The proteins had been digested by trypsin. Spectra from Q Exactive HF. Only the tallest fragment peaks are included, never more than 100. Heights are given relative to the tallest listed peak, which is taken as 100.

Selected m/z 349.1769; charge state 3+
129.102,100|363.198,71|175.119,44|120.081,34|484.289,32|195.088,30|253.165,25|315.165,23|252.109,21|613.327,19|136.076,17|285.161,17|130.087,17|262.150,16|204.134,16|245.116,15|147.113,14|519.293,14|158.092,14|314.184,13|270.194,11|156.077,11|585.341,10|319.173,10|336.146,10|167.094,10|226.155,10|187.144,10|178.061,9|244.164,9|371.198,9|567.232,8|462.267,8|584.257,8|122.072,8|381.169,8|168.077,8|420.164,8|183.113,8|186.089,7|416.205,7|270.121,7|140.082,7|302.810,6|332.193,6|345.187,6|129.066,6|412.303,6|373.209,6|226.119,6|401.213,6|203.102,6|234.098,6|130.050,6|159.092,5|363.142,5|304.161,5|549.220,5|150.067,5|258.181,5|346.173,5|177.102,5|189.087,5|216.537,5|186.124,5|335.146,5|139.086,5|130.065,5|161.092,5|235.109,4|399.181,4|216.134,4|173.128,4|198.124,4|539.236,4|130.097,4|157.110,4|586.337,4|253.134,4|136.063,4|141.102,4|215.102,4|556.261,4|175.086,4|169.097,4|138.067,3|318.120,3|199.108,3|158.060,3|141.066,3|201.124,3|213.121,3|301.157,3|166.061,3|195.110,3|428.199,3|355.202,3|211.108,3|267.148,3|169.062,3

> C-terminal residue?
Arginine [R].

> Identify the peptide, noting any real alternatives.
* GHGFQGVTSR | 0.99

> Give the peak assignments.
120.081 = imm(F), 157.110 = y1-H2O, 158.092 = y1-NH3, 167.094 = a2, 175.119 = y1, 195.088 = b2, 234.098 = b3-H2O, 252.109 = b3, 262.150 = y2, 345.187 = y3-H2O, 346.173 = y3-NH3, 363.198 = y3, 381.169 = b4-H2O, 399.181 = b4, 462.267 = y4, 519.293 = y5, 556.261 = a6, 567.232 = b6-NH3, 584.257 = b6

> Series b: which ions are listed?
b2, b3, b4 and b6.